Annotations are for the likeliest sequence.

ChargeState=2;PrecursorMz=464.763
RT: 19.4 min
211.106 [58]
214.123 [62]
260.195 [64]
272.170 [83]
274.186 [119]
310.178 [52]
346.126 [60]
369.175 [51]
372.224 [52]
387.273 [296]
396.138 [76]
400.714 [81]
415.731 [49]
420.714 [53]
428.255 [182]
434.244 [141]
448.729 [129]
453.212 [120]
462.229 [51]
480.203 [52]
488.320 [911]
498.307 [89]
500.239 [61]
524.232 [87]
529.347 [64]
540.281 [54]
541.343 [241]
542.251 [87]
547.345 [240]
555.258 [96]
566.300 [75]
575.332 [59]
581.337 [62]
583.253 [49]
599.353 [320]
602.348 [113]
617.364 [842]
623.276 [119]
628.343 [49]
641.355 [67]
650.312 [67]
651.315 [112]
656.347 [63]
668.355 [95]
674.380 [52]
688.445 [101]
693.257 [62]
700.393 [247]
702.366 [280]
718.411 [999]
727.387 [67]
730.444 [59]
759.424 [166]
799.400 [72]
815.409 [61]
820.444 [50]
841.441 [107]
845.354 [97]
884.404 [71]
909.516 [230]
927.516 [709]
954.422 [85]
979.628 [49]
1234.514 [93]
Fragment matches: 211.106 [b2], 274.186 [y2], 387.273 [y3], 488.320 [y4], 524.232 [b5-H2O], 542.251 [b5], 599.353 [y5-H2O], 617.364 [y5], 700.393 [y6-H2O], 718.411 [y6]
Rank 1: (pyro)-QVTETIVR, 0.99
Formula: C40H69N11O14
Calculated mass: 927.5025 Da
Cleavages seen: 5 of 7
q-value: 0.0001
Organism: Flavobacterium johnsoniae
Observed mass: 927.511 Da
Order taken from the database: Q1-V2, V7-R8

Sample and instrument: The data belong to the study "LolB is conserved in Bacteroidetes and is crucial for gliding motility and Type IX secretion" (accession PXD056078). The specimen is from Flavobacterium johnsoniae. Outer membrane fractions of Flavobacterium johnsoniae wild type and lolA1 or lolB1 deletion strains grown in rich CYE medium were compared by label-free proteomics. The aim was to see which outer membrane proteins and lipoproteins, especially gliding and Type IX secretion components, depend on LolA1 and LolB1. The protein sample was treated with trypsin for digestion. Measured on timsTOF Pro.